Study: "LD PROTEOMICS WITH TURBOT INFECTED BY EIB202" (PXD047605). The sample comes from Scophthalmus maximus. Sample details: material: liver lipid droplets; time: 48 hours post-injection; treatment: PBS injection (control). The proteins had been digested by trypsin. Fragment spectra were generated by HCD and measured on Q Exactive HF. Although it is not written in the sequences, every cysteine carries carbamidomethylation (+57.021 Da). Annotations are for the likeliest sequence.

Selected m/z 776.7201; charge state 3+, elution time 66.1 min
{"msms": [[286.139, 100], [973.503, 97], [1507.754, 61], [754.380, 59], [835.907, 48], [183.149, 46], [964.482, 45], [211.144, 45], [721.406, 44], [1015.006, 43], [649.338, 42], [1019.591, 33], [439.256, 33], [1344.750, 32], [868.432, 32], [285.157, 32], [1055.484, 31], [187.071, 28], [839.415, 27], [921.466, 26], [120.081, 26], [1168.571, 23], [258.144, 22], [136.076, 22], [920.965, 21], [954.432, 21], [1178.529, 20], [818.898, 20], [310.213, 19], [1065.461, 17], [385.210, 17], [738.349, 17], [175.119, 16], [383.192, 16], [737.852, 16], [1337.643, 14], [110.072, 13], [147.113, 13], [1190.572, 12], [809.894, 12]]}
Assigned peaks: b10-H2O at 973.503, y13^2 at 835.907, y16^2 at 964.482, y17^2 at 1015.006, b2 at 187.071, y15^2+i at 921.466, immonium F at 120.081, internal SGL at 258.144, y15^2 at 920.965, b15-H2O^2 at 818.898, internal LPV at 310.213, y11^2+i at 738.349, b4-H2O at 383.192, y11^2 at 737.852, y10 at 1337.643, immonium H at 110.072, y1 at 147.113, y9 at 1190.572
Match: EGITSGLPVHFCQLDNNWLK - probable, 90%
Molecular formula: C104H158N28O31S; Calculated mass: 2327.1369 Da; Precursor error: +0.7 ppm; Share of listed intensity explained: 39%; Bond coverage: 9 of 19; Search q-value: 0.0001; Stretches of unproven order: E1-G2, G6-L7, P8-V9, C12-L19